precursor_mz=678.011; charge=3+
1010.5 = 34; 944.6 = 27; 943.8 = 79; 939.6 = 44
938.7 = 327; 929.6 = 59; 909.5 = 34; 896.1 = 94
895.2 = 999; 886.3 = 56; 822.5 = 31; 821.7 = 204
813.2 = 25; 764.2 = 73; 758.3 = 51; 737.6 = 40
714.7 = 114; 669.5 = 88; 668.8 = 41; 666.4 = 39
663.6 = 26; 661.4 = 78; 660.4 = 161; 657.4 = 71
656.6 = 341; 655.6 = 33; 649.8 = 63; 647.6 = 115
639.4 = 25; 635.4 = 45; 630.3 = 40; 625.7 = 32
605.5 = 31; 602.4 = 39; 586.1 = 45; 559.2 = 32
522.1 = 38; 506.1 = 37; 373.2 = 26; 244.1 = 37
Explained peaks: {"559.2": "y5", "630.3": "y6 +A", "758.3": "y7 +Q", "649.8": "y13²⁺", "714.7": "y14²⁺ +E", "821.7": "y16²⁺ +DV", "895.2": "y17²⁺ +F", "938.7": "y18²⁺ +S", "244.1": "b2 +[+57.0215]-VS", "506.1": "b4 +FD", "602.4": "b11²⁺"}
Likeliest peptide: [+57.0215]-VSFDVEQGARGAQAANVQK, 0.85
PTMs: carbamidomethylation on the N-terminus
Molecular formula: C85H138N28O30
Theoretical neutral mass: 2031.0134 Da
Bond coverage: 10 of 18
From protein: Cold shock protein CspC (cspC, P39158)
Residues: 47-65
Species: Bacillus subtilis
Neutral mass: 2031.011 Da

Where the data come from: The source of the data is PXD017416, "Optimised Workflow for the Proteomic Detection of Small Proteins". The origin of the sample is Bacillus subtilis subsp. subtilis str. 168. Recorded for this sample: strain: 168 trp+; material: cells; extract: Lys-C digest; method: LTQ Orbitrap Elite, CID. The fragmentation method was CID. Fragment m/z values are accurate only to about 0.5.